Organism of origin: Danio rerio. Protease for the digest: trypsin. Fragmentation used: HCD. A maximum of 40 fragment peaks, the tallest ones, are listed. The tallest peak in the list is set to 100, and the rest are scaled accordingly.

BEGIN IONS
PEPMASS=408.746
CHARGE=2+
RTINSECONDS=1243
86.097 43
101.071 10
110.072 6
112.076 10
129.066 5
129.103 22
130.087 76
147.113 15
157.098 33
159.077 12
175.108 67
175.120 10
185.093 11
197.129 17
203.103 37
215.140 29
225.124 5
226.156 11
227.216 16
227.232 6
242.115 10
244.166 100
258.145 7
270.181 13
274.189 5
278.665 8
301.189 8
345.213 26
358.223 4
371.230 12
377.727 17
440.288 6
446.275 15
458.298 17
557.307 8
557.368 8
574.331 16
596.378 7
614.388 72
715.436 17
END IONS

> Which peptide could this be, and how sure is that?
TTGVITPK (0.99)

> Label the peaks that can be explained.
  147.113 y1
  244.166 y2
  345.213 y3
  458.298 y4
  557.368 y5
  614.388 y6
  715.436 y7
  358.223 y7^2
  203.103 b2
  129.103 y1-18
  130.087 y1-17
  226.156 y2-18
  440.288 y4-18
  270.181 y5-18^2
  596.378 y6-18
  185.093 b2-18
  242.115 b3-18
  175.108 a2
  157.098 internal-GV
  159.077 internal-TG
  197.129 internal-IT-18
  215.140 internal-IT
  258.145 internal-TGV
  371.230 internal-TGVI
  86.097 imm(L/I)

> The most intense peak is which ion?
It is y2 at m/z 244.166: the last 2 residues (PK), charge 1+.

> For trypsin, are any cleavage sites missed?
None.

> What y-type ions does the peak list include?
y1, y2, y3, y4, y5, y6 and y7.